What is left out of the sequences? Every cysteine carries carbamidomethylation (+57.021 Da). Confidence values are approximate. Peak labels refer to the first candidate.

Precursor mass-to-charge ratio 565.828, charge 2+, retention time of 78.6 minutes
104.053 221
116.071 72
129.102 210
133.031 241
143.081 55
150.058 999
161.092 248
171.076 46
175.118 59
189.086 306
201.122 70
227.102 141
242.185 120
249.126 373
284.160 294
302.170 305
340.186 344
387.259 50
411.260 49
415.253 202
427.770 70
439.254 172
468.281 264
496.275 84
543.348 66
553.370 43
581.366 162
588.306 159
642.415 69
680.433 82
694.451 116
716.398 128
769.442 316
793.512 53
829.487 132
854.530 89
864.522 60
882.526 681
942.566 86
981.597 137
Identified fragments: y1 +M = 150.058, y2 +V = 249.126, y5 +PEI = 588.306, y6 +K = 716.398, y7 +L = 829.487, y8 +I = 942.566, b2 +TS = 189.086, b3 +I = 302.170, b4 +L = 415.253, b5 +K = 543.348, b7 +PE = 769.442, b8 +I = 882.526, b9 +V = 981.597, b2-H2O = 171.076, b3-H2O = 284.160, b8-H2O = 864.522, a2 = 161.092, a4 = 387.259, a8 = 854.530, internal SI = 201.122, internal PE = 227.102, internal LK = 242.185, internal PEI = 340.186, internal PEIV = 439.254, internal LKPE = 468.281, imm(M) = 104.053
Top candidate: TSILKPEIVM [almost certain, 99%]
Modifications: none
Calculated mass: 1129.6417 Da
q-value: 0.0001
Source protein: mannose-1-phosphate guanylyltransferase (AXG93_4893s1040, A0A176WHS8)
Position in protein: 352-361
Protein's organism: Marchantia polymorpha
Measured neutral mass: 1129.641 Da
Stretches of unproven order: T1-S2, P6-E7

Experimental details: The sample material stems from Marchantia polymorpha. The peptides result from digestion with trypsin. Run on Q Exactive Plus, fragmented with HCD.